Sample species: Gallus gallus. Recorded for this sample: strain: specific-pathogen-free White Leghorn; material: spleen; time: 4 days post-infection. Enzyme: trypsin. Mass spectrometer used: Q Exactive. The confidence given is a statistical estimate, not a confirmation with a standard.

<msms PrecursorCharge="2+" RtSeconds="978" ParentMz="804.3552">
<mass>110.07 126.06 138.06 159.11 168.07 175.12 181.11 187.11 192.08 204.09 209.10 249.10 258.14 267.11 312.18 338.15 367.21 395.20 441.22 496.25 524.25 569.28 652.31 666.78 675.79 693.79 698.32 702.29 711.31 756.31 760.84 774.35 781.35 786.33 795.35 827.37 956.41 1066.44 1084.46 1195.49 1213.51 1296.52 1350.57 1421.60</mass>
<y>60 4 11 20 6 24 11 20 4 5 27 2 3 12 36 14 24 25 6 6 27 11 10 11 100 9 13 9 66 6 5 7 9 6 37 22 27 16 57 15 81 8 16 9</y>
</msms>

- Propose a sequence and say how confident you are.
  SVAHEQEEEQEHR [secure, 99%]

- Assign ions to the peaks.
  175.12 = y1 +R, 312.18 = y2 +H, 441.22 = y3 +E, 569.28 = y4 +Q, 698.32 = y5 +E, 827.37 = y6 +E, 956.41 = y7 +E, 1084.46 = y8 +Q, 1213.51 = y9 +E, 1350.57 = y10 +H, 675.79 = y10^2+, 1421.60 = y11 +A, 711.31 = y11^2+, 760.84 = y12^2+ +V, 187.11 = b2 +SV, 258.14 = b3 +A, 395.20 = b4 +H, 524.25 = b5 +E, 652.31 = b6 +Q, 781.35 = b7 +E, 1195.49 = y9-18, 666.78 = y10-18^2+, 702.29 = y11-18^2+, 159.11 = a2, 367.21 = a4, 496.25 = a5, 795.35 = precursor-18^2+, 181.11 = internal-AH-28, 209.10 = internal-AH, 249.10 = internal-HE-18, 267.11 = internal-HE, 338.15 = internal-AHE, 110.07 = H immonium

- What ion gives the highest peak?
  The ion observed at m/z 675.79 is y10^2+. It represents the last 10 residues (HEQEEEQEHR), charge 2+.

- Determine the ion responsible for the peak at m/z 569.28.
  Peak m/z 569.28 -> y4: the last 4 residues (QEHR), charge 1+.